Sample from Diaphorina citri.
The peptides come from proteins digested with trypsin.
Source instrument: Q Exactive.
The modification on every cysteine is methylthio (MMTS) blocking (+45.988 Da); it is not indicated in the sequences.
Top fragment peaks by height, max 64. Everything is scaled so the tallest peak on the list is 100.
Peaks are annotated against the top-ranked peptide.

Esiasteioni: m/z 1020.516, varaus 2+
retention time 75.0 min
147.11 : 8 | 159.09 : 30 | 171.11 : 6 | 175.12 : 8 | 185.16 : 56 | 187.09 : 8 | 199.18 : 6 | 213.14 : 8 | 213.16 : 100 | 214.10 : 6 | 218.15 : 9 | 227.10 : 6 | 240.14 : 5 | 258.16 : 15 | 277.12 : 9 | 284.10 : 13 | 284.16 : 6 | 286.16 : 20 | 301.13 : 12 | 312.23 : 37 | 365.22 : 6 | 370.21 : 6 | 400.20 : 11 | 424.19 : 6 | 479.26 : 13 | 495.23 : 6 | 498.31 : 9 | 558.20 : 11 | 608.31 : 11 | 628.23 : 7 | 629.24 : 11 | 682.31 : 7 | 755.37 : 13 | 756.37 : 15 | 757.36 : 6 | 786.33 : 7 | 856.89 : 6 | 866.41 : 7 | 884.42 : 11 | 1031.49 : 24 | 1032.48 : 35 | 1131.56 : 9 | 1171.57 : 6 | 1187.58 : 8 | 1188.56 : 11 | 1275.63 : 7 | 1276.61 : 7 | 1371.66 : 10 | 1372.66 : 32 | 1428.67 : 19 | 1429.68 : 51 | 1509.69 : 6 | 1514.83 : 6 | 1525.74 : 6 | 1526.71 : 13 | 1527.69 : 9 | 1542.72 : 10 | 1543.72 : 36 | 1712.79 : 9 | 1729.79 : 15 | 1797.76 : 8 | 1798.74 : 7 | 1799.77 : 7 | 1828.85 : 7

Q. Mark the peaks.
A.
| m/z | ion |
|---|---|
| 147.11 | y(1) +K |
| 218.15 | y(2) +A |
| 365.22 | y(3) +F |
| 479.26 | y(4) +N |
| 608.31 | y(5) +E |
| 755.37 | y(6) +F |
| 884.42 | y(7) +E |
| 1031.49 | y(8) +F |
| 1187.58 | y(10) +GV |
| 1371.66 | y(12) +PS |
| 1428.67 | y(13) +G |
| 1542.72 | y(14) +N |
| 213.16 | b(2) +VI |
| 312.23 | b(3) +V |
| 498.31 | b(4) +W |
| 866.41 | y(7)-H2O |
| 185.16 | a(2) |
| 258.16 | VW-CO internal |
| 277.12 | FE internal |
| 286.16 | VW internal |
| 301.13 | WN internal |
| 400.20 | VWN internal |
| 424.19 | FEF internal |
| 159.09 | W immonium |

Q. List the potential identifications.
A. VIVWNGPSGVFEFENFAK
ID confidence: 0.99